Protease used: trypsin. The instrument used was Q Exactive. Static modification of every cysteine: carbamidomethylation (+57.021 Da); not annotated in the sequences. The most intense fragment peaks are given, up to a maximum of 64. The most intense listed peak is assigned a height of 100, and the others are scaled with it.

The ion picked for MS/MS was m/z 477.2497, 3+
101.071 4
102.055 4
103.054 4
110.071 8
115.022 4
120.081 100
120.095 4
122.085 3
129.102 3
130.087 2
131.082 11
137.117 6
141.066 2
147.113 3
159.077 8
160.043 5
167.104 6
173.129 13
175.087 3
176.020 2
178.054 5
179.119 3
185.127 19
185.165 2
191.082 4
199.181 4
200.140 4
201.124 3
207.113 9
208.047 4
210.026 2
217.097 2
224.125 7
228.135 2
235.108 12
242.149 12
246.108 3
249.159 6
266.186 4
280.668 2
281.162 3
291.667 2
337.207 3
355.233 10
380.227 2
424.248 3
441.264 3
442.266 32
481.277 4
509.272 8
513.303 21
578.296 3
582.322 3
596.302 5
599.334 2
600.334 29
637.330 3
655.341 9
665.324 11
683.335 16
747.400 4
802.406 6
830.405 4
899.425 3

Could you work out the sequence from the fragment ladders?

The precursor, m/z 477.2497 with charge state 3+, has neutral mass 1428.727 Da.

The y ladder begins at 19.018 (water plus a proton) and is read from the C-terminus:
y1 185.127: +166.109 = R(+10.01)
y2 242.149: +57.022 = G
y3 355.233: +113.084 = L/I
y4 442.266: +87.033 = S
y5 513.303: +71.037 = A
y6 600.334: +87.031 = S
y7 747.400: +147.066 = F
Spacing between the final y ion and MH+: 682.33 = a gap (residues unknown)

The b series goes from the N-terminus, and its starting value is a proton (1.007):
b(n) 266.186: +265.179 = a gap (residues unknown)
b(n) 380.227: +114.041 = N
b(n) 509.272: +129.045 = E
b(n) 596.302: +87.030 = S
b(n) 683.335: +87.033 = S
b(n) 830.405: +147.070 = F

These singly charged ions give only part of the sequence: <gap 265.179>NESSFSASLGR(+10.01). L = Leu or Ile.

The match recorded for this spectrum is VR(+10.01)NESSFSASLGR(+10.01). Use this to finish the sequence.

VR(+10.01) weighs 265.178, for the gap of 265.179.
Its calculated mass is 1428.722 Da, and the precursor gives 1428.727.

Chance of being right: 99%
Explained peaks: 185.127 [y1], 242.149 [y2], 355.233 [y3], 442.266 [y4], 513.303 [y5], 600.334 [y6], 747.400 [y7], 266.186 [b2], 380.227 [b3], 509.272 [b4], 596.302 [b5], 683.335 [b6], 830.405 [b7], 582.322 [y6-H2O], 291.667 [y6-H2O 2+], 249.159 [b2-NH3], 578.296 [b5-H2O], 665.324 [b6-H2O], 899.425 [b8-H2O], 481.277 [a4], 655.341 [a6], 802.406 [a7], 131.082 [internal SA-CO], 141.066 [internal SA-H2O], 159.077 [internal SA], 173.129 [internal SL-CO], 201.124 [internal SL], 207.113 [internal SF-CO], 217.097 [internal SF-H2O], 235.108 [internal SF], 246.108 [internal SAS], 281.162 [internal R(+10.01)N], 102.055 [immonium E], 120.081 [immonium F]